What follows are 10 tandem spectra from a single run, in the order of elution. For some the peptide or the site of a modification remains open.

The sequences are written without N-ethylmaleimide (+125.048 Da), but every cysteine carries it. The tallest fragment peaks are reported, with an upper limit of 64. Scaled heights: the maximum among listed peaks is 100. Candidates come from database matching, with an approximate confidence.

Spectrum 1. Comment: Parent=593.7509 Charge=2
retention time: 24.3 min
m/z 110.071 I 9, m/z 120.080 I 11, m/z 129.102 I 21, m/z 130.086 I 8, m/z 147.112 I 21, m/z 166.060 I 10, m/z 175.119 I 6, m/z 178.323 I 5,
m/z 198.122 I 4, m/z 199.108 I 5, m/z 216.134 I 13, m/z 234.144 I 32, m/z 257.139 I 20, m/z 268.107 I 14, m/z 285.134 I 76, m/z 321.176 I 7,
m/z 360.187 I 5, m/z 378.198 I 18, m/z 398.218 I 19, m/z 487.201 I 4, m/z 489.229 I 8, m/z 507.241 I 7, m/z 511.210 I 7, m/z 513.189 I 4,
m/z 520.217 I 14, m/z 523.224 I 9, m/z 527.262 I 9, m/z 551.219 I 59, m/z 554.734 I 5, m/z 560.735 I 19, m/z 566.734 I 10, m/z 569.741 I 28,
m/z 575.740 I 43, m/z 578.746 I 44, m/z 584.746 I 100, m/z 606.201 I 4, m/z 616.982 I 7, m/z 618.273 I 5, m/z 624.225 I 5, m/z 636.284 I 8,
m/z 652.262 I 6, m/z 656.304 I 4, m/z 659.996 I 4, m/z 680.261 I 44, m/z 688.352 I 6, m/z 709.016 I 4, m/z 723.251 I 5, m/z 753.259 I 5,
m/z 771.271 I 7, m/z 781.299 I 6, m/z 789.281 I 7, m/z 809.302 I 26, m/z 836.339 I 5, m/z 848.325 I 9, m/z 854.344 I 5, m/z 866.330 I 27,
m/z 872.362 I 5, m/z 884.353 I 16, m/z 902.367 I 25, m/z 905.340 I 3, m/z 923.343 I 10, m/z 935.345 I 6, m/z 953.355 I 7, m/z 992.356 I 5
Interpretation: FHIEEEGSSK + an aluminium ion in place of three protons (+23.958 Da) (site open)
Estimated confidence: 0.90
Close rivals: nothing close
Annotation: 147.112 -> y1+, 234.144 -> y2+, 321.176 -> y3+, 378.198 -> y4+, 507.241 -> y5+, 636.284 -> y6+, 789.281 -> y7+, 902.367 -> y8+, 520.217 -> y9++, 285.134 -> b2+, 398.218 -> b3+, 551.219 -> b4+, 680.261 -> b5+, 809.302 -> b6+, 866.330 -> b7+, 953.355 -> b8+, 129.102 -> y1-H2O+, 130.086 -> y1-NH3+, 216.134 -> y2-H2O+, 360.187 -> y4-H2O+, 489.229 -> y5-H2O+, 618.273 -> y6-H2O+, 771.271 -> y7-H2O+, 884.353 -> y8-H2O+, 511.210 -> y9-H2O++, 935.345 -> b8-H2O+, 257.139 -> a2+, 523.224 -> a4+, 652.262 -> a5+, 584.746 -> parent-H2O++, 110.071 -> Imm-H, 120.080 -> Imm-F

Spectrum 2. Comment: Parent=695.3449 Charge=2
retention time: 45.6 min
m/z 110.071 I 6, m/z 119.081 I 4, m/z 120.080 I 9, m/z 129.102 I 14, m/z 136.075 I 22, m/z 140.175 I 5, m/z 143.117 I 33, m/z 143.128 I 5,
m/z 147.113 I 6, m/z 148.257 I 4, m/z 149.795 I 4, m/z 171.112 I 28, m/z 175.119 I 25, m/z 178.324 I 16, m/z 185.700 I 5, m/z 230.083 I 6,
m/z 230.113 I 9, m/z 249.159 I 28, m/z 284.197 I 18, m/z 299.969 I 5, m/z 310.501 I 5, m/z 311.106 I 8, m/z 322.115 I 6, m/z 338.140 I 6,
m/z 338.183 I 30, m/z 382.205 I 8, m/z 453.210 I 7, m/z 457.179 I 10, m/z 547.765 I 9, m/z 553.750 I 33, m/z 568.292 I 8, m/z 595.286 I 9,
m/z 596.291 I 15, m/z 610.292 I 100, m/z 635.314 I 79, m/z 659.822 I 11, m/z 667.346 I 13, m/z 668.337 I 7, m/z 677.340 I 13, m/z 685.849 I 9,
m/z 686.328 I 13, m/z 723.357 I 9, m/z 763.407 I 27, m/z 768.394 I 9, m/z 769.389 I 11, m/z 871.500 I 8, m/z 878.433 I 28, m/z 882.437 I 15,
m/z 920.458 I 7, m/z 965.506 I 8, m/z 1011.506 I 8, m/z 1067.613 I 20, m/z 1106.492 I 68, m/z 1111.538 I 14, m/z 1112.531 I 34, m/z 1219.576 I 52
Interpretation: AVICDKPTFDR
Estimated confidence: 0.99
Close rivals: nothing close
Elemental formula: C61H96N16O19S
Cleavage: one end was not made by the enzyme
Annotation: 175.119 -> y1+, 635.314 -> y5+, 763.407 -> y6+, 382.205 -> y6++, 878.433 -> y7+, 1106.492 -> y8+, 553.750 -> y8++, 1219.576 -> y9+, 610.292 -> y9++, 659.822 -> y10++, 171.112 -> b2+, 284.197 -> b3+, 143.117 -> a2+, 120.080 -> Imm-F

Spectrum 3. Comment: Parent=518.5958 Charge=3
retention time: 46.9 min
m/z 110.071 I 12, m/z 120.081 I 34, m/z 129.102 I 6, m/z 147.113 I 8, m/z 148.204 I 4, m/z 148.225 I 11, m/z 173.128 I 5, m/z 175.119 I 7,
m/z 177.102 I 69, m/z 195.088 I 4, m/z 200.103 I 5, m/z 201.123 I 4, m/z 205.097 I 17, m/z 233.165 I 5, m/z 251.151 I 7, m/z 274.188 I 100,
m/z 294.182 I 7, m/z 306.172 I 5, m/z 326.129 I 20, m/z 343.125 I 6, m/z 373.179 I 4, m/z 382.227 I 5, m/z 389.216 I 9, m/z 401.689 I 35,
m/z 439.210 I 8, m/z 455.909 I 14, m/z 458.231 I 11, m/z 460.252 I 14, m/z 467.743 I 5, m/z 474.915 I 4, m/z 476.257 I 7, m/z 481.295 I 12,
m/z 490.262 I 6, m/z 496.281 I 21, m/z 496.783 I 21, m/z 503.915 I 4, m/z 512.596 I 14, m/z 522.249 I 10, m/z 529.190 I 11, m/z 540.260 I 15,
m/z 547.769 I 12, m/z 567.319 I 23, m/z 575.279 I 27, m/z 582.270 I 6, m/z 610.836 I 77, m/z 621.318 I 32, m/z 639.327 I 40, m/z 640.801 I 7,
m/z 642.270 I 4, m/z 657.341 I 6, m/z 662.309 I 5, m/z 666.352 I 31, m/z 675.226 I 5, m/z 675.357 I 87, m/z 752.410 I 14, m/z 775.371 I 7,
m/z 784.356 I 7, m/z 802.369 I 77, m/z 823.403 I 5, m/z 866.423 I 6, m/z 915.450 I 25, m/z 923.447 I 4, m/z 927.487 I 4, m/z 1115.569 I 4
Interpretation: MGHITVLGT(-h2o)SDADVR
Estimated confidence: 0.85
Close rivals: another sequence or form (confidence 0.15)
Elemental formula: C65H108N20O22S
Annotation: 175.119 -> y1+, 274.188 -> y2+, 389.216 -> y3+, 460.252 -> y4+, 575.279 -> y5+, 662.309 -> y6+, 373.179 -> y7++, 802.369 -> y8+, 401.689 -> y8++, 915.450 -> y9+, 458.231 -> y9++, 1115.569 -> y11+, 455.909 -> y13+++, 474.915 -> y14+++, 326.129 -> b3+, 439.210 -> b4+, 540.260 -> b5+, 639.327 -> b6+, 752.410 -> b7+, 547.769 -> b11++, 640.801 -> b13++, 784.356 -> y8-H2O+, 522.249 -> b5-H2O+, 621.318 -> b6-H2O+, 512.596 -> parent-H2O+++, 173.128 -> internal TV-CO, 195.088 -> internal GH, 201.123 -> internal TV, 251.151 -> internal HI, 343.125 -> internal GT(-h2o)SD, 110.071 -> Imm-H

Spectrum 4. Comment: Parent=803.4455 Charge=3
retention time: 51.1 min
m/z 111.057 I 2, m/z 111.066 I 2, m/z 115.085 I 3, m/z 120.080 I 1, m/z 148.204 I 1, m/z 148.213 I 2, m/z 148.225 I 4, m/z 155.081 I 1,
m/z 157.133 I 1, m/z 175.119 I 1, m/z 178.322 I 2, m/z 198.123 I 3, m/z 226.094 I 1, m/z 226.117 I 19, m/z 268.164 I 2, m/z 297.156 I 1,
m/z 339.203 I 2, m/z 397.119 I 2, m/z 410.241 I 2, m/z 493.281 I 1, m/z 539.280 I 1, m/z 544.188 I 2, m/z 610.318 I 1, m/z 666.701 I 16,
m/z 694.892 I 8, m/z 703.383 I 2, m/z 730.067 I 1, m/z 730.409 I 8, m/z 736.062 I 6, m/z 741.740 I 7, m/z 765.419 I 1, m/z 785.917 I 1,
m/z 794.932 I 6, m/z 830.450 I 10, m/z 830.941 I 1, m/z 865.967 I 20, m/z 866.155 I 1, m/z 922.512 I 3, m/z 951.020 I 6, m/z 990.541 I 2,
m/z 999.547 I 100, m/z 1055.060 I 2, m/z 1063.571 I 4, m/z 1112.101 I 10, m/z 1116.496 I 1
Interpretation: LAPQPGIAAEAPQPTAAAAPVPGRR isolated at M+1
Estimated confidence: 0.90
Close rivals: nothing close
Elemental formula: C106H175N33O31
Annotation: 175.119 -> y1+, 694.892 -> y14++, 730.409 -> y15++, 794.932 -> y16++, 830.450 -> y17++, 865.967 -> y18++, 922.512 -> y19++, 951.020 -> y20++, 999.547 -> y21++, 1063.571 -> y22++, 1112.101 -> y23++, 741.740 -> y23+++, 765.419 -> y24+++, 410.241 -> b4+, 990.541 -> y21-H2O++, 1055.060 -> y22-NH3++, 157.133 -> a2+, 155.081 -> internal PG, 198.123 -> internal PQ-CO, 226.117 -> internal PQ, 268.164 -> internal PGI, 297.156 -> internal APQ, 339.203 -> internal PGIA, 539.280 -> internal PGIAAE

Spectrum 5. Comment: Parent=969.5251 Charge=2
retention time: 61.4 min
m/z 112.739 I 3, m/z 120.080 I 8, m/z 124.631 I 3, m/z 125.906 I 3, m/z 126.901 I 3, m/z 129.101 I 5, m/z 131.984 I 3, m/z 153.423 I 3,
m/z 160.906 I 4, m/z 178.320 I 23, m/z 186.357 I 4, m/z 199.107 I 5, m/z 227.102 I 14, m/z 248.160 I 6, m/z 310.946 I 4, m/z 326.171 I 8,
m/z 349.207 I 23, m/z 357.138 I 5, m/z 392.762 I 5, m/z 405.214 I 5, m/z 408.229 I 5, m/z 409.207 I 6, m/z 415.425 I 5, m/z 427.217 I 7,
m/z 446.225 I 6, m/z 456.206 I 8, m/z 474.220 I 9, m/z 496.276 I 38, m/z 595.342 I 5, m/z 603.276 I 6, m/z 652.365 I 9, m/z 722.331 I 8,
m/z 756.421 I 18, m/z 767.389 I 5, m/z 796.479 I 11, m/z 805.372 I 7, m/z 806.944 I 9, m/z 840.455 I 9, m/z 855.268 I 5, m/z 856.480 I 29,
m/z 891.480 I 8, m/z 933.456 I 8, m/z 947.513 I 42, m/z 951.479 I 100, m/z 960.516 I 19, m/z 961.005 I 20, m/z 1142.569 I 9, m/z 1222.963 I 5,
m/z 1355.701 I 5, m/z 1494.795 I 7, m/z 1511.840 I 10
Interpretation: PEVTPTAAVFETPVRPAR
Estimated confidence: 0.90
Close rivals: nothing close
Elemental formula: C87H140N24O26
Cleavage: one end was not made by the enzyme
Annotation: 796.479 -> y7+, 1511.840 -> y14+, 756.421 -> y14++, 806.944 -> y15++, 856.480 -> y16++, 227.102 -> b2+, 326.171 -> b3+, 427.217 -> b4+, 767.389 -> b8+, 1142.569 -> b11+, 1494.795 -> y14-NH3+, 409.207 -> b4-H2O+, 199.107 -> a2+, 960.516 -> parent-H2O++, 961.005 -> parent-NH3++, 120.080 -> Imm-F

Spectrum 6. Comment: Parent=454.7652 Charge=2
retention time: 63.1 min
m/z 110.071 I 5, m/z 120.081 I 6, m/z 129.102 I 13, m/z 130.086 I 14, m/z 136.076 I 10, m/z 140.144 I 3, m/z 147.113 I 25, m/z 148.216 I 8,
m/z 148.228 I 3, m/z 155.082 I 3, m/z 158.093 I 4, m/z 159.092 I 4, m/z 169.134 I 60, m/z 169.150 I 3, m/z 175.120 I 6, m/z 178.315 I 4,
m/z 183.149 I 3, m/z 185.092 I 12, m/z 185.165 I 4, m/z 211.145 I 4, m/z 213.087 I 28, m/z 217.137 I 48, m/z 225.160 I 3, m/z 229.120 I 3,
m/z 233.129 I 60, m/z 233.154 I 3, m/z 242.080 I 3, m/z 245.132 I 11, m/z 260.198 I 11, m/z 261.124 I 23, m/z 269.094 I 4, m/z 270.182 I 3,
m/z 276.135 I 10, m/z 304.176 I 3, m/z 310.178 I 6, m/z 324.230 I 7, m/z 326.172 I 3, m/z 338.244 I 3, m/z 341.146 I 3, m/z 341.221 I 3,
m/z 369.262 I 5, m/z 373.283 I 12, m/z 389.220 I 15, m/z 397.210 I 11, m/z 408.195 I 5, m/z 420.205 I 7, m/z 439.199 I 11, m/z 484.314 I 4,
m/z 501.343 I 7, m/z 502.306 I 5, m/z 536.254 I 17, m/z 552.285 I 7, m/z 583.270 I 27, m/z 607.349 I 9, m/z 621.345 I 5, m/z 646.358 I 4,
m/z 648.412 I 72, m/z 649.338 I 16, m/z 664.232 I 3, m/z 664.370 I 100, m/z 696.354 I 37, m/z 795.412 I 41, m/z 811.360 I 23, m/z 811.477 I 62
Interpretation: PYFQLLK
Estimated confidence: 0.99
Close rivals: nothing close
Elemental formula: C46H69N9O10
Annotation: 147.113 -> y1+, 260.198 -> y2+, 373.283 -> y3+, 501.343 -> y4+, 648.412 -> y5+, 811.477 -> y6+, 261.124 -> b2+, 408.195 -> b3+, 536.254 -> b4+, 649.338 -> b5+, 129.102 -> y1-H2O+, 130.086 -> y1-NH3+, 484.314 -> y4-NH3+, 233.129 -> a2+, 621.345 -> a5+, 389.220 -> internal FQL, 439.199 -> internal YFQ, 502.306 -> internal FQLL, 552.285 -> internal YFQL, 120.081 -> Imm-F, 136.076 -> Imm-Y

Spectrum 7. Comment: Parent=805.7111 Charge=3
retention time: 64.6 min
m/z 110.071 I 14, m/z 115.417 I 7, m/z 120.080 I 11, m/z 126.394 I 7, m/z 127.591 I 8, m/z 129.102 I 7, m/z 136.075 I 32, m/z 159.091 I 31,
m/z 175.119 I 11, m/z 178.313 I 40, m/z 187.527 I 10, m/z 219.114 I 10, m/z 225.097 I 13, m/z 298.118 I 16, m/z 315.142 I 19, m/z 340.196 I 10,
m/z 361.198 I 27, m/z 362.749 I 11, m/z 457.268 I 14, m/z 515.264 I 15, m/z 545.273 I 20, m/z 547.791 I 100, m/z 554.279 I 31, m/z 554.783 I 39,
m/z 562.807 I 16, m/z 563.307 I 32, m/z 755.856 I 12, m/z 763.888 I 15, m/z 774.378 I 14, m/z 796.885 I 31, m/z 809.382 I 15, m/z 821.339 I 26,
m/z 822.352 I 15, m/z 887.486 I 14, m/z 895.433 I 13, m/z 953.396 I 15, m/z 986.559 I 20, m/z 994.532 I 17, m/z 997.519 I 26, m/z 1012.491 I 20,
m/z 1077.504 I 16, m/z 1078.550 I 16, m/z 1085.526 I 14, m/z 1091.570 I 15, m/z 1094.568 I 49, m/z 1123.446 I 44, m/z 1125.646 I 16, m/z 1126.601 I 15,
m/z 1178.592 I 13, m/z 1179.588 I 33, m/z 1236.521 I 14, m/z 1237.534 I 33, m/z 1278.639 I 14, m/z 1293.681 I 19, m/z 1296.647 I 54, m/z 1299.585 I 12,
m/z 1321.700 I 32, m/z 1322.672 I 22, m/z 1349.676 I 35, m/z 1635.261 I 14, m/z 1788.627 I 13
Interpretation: SHTVAAQGGINAALGNMTEDDWR isolated at M+1
Estimated confidence: 0.90
Close rivals: nothing close
Elemental formula: C100H156N32O36S
Annotation: 175.119 -> y1+, 361.198 -> y2+, 821.339 -> y6+, 1123.446 -> y9+, 1236.521 -> y10+, 225.097 -> b2+, 809.382 -> b9+, 554.279 -> b12++, 1178.592 -> b13+, 545.273 -> b12-H2O++, 110.071 -> Imm-H, 159.091 -> Imm-W, 554.783 -> b12++ isotope, 1179.588 -> b13+ isotope, 1237.534 -> y10+ isotope

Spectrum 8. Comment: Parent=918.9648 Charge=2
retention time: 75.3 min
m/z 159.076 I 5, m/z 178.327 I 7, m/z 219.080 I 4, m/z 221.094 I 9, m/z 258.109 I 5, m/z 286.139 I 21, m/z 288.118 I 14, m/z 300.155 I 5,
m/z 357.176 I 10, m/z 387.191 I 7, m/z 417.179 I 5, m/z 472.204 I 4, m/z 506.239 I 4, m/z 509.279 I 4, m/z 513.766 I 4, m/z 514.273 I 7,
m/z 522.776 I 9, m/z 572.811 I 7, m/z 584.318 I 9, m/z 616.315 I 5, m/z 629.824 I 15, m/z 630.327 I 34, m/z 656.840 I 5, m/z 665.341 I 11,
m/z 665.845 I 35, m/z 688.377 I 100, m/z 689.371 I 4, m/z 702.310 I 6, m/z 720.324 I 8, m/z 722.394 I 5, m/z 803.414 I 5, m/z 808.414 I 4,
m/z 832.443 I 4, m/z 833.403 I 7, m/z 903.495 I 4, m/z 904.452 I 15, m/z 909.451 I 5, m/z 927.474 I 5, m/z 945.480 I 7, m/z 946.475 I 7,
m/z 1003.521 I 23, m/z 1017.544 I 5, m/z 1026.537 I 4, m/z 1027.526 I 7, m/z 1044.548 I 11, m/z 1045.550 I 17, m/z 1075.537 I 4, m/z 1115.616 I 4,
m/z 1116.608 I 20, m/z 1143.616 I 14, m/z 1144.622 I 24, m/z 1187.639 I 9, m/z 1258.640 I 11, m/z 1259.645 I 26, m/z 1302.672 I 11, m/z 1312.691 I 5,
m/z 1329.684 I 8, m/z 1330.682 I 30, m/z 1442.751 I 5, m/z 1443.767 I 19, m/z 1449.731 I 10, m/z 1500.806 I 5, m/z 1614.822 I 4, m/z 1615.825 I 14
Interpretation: TGEVFDAIVTDPPYGVR isolated at M+1
Estimated confidence: 0.99
Close rivals: nothing close
Elemental formula: C83H126N20O27
Annotation: 688.377 -> y6+, 803.414 -> y7+, 904.452 -> y8+, 1003.521 -> y9+, 1116.608 -> y10+, 1187.639 -> y11+, 1302.672 -> y12+, 1449.731 -> y13+, 159.076 -> b2+, 288.118 -> b3+, 387.191 -> b4+, 720.324 -> b7+, 833.403 -> b8+, 702.310 -> b7-H2O+, 909.451 -> parent-H2O++, 286.139 -> internal GEV, 300.155 -> internal DAI

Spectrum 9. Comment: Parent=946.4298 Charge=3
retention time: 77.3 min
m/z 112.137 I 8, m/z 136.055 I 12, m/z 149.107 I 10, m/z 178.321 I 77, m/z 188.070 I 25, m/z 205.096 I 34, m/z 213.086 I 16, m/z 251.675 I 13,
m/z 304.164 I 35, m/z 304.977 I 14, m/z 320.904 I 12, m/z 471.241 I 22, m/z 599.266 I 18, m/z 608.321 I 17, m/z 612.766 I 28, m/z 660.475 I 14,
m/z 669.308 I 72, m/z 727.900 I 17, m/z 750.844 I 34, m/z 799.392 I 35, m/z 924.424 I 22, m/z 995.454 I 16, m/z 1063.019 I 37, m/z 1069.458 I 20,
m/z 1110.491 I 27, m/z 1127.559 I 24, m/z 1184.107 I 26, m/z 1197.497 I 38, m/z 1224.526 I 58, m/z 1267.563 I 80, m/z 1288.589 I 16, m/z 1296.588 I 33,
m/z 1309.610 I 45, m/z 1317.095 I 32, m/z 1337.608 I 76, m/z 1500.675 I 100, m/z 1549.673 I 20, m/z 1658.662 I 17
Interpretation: ARYPDGYTADNLPDLSQDEHFQVW
Estimated confidence: 0.45
Close rivals: ARYPDGYTADNIPDLSQDEHFQVW (confidence 0.45)
Annotation, assuming the first: 205.096 -> y1+, 304.164 -> y2+, 1288.589 -> y10+, 1500.675 -> y12+, 750.844 -> y12++, 924.424 -> b8+, 995.454 -> b9+, 1110.491 -> b10+, 1224.526 -> b11+, 612.766 -> b11++, 1337.608 -> b12+, 669.308 -> b12++, 1549.673 -> b14+, 1267.563 -> b22++, 1317.095 -> b23++, 1309.610 -> a12+, 213.086 -> internal PD

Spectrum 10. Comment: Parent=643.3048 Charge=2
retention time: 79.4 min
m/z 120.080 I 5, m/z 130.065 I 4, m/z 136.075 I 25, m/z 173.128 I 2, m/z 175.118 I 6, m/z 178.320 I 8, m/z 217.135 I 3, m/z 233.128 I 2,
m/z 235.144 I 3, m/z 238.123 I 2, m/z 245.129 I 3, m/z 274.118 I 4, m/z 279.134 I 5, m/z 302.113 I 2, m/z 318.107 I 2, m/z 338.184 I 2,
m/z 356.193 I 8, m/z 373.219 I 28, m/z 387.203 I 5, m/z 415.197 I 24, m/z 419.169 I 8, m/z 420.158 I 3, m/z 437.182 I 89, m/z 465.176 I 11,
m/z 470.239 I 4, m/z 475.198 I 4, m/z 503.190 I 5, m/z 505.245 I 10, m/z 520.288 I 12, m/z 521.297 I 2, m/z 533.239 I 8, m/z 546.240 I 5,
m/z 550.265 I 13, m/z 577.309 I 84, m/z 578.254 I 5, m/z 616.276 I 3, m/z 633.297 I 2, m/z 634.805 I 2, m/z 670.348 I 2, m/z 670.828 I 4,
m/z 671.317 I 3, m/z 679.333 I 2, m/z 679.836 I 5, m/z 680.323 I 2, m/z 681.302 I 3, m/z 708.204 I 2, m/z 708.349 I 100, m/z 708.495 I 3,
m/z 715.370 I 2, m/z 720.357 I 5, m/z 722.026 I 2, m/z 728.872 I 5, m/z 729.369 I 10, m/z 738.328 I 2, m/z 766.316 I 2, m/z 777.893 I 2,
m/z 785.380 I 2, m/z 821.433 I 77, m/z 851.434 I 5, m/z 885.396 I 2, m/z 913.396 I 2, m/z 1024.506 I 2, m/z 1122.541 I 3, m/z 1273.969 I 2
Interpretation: YD(-h2o)GFLMGFPTR
Estimated confidence: 0.85
Close rivals: another sequence or form (confidence 0.15)
Elemental formula: C61H84N14O15S
Annotation: 175.118 -> y1+, 373.219 -> y3+, 520.288 -> y4+, 577.309 -> y5+, 708.349 -> y6+, 821.433 -> y7+, 1122.541 -> y10+, 318.107 -> b3+, 465.176 -> b4+, 578.254 -> b5+, 766.316 -> b7+, 913.396 -> b8+, 356.193 -> y3-NH3+, 437.182 -> a4+, 550.265 -> a5+, 738.328 -> a7+, 885.396 -> a8+, 217.135 -> internal LM-CO, 245.129 -> internal LM, 302.113 -> internal D(-h2o)GF, 415.197 -> internal D(-h2o)GFL, 120.080 -> Imm-F, 136.075 -> Imm-Y

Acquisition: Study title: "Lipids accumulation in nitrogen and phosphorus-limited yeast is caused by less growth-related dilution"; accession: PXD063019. Organisms in this study: Yarrowia lipolytica and Rhodotorula toruloides. Cryomilled cells lysed in SDS, reduced, NEM-alkylated, methanol-chloroform precipitated, UPS2 spiked, LysC/trypsin digested, medium-pH reverse-phase fractionated into 24 fractions; label-free DDA on nLC-1200 with Orbitrap Fusion Lumos, 90-min gradient. The sample: strain: IFO0880; material: cells; method: label-free data-dependent acquisition, Orbitrap Fusion Lumos. Digestion: trypsin. Fragmented by HCD.